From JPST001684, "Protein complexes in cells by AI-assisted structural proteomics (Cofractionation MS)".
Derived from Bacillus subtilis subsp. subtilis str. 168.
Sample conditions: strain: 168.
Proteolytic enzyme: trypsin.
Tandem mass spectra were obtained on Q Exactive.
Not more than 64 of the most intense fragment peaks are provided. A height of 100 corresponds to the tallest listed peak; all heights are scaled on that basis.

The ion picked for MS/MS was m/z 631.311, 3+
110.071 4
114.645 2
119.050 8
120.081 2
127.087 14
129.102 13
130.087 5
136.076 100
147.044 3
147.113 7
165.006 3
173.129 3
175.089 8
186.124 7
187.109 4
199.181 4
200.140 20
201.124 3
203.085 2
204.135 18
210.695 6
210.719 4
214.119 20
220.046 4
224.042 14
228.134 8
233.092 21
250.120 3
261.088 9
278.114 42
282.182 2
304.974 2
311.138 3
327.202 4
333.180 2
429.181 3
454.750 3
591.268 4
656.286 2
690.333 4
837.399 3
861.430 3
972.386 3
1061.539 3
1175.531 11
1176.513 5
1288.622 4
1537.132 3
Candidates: {"YNVNIIGGSHFVEEEGK": "very high"}
Elemental formula: C84H126N22O28; Calculated mass: 1890.9112 Da; Matched intensity: 69%; Cleavages seen: 9 of 16; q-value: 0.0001; Organism: Bacillus subtilis; Residues whose order the peaks leave open: Y1-N2, V3-I5, G7-H10
Matched peaks: imm(H) (110.071), imm(F) (120.081), y1-H2O (129.102), y1-NH3 (130.087), imm(Y) (136.076), y1 (147.113), y2-H2O (186.124), y2-NH3 (187.109), internal-NI-CO (200.140), y2 (204.135), internal-NV (214.119), internal-NI (228.134), a2 (250.120), b2-NH3 (261.088), b2 (278.114), internal-VNI (327.202), y3 (333.180), y5 (591.268), y6 (690.333), y7 (837.399), y11 (1175.531), y12 (1288.622)